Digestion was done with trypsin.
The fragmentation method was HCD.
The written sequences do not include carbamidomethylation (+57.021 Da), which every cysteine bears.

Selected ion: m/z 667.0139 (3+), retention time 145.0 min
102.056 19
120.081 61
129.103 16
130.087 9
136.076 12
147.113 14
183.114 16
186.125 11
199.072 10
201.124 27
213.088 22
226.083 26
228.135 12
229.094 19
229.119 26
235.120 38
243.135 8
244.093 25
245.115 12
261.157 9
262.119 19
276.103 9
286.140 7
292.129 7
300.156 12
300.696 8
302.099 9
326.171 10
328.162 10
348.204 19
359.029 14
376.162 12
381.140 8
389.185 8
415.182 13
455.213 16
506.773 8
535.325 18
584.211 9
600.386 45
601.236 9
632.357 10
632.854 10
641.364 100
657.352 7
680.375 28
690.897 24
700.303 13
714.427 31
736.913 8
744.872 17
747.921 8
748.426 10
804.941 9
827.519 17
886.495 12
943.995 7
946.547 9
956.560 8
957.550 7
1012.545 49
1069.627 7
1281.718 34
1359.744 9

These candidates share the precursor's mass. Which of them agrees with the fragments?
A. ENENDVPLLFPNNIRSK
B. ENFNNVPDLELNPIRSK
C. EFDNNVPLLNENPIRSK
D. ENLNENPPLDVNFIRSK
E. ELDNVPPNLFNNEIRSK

Option B, ENFNNVPDLELNPIRSK.

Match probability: 0.99
Peak identities: 102.056 (a1), 120.081 (immonium F), 129.103 (y1-H2O), 130.087 (y1-NH3), 147.113 (y1), 201.124 (internal-DL-CO), 213.088 (internal-PD), 226.083 (b2-H2O), 228.135 (internal-LN), 229.094 (internal-NN), 229.119 (internal-DL), 243.135 (internal-LE), 244.093 (b2), 262.119 (internal-NF), 300.696 (y5++), 326.171 (internal-PDL), 328.162 (internal-NNV), 376.162 (internal-NFN), 455.213 (internal-PDLE), 535.325 (y9++), 600.386 (y5), 601.236 (b5-H2O), 632.357 (y11-H2O++), 632.854 (y11-NH3++), 641.364 (y11++), 690.897 (y12++), 700.303 (b6-H2O), 714.427 (y6), 747.921 (y13++), 748.426 (y13++ iso1), 804.941 (y14++), 827.519 (y7), 956.560 (y8), 1281.718 (y11)